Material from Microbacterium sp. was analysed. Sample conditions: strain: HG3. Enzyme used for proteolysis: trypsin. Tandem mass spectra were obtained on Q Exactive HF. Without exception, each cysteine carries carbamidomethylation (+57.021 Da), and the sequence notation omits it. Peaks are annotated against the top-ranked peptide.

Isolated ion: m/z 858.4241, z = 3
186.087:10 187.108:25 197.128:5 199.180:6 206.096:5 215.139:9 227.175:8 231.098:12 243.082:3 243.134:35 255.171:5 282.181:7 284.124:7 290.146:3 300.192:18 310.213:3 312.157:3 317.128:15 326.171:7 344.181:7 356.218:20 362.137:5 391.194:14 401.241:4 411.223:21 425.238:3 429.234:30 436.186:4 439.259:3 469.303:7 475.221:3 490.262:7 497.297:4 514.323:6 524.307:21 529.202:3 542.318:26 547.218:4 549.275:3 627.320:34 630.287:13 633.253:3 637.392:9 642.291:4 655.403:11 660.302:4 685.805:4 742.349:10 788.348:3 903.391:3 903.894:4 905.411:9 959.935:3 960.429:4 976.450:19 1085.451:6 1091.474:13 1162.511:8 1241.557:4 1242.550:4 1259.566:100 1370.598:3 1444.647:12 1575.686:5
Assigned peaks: 290.15 is y2, 391.19 is y3, 490.26 is y4, 627.32 is y5, 742.35 is y6, 905.41 is y7, 976.45 is y8, 1091.47 is y9, 1162.51 is y10, 1259.57 is y11, 630.29 is y11++, 1444.65 is y13, 1575.69 is y14, 788.35 is y14++, 903.39 is y16++, 959.94 is y17++, 187.11 is b2, 300.19 is b3, 429.23 is b4, 542.32 is b5, 655.40 is b6, 1241.56 is y11-H2O, 1242.55 is y11-NH3, 1370.60 is y12-NH3, 685.81 is y12-NH3++, 282.18 is b3-H2O, 411.22 is b4-H2O, 524.31 is b5-H2O, 637.39 is b6-H2O, 401.24 is a4, 514.32 is a5, 186.09 is int(GQ), 197.13 is int(LT-H2O), 199.18 is int(LI-CO), 215.14 is int(LT), 227.18 is int(LI), 231.10 is int(TE), 243.13 is int(IE), 284.12 is int(PAD), 317.13 is int(MGQ), 326.17 is int(LTE-H2O), 344.18 is int(LTE), 356.22 is int(IEL), 362.14 is int(TEM), 469.30 is int(IELI), 475.22 is int(LTEM), 633.25 is int(PADAYD), 903.89 is y16++ isotope, 960.43 is y17++ isotope
Proposed sequence: SVIELILTEMGQPADAYDHVTDR
How sure: near certain, 99%
Modifications: none
Chemical formula: C111H177N29O39S
Calculated mass: 2572.2479 Da
Mass error: +1.0 ppm
Intensity explained: 91%
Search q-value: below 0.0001
Neutral mass: 2572.250 Da
Order not shown by the fragments: S1-V2, T8-E9, G11-Q12, D22-R23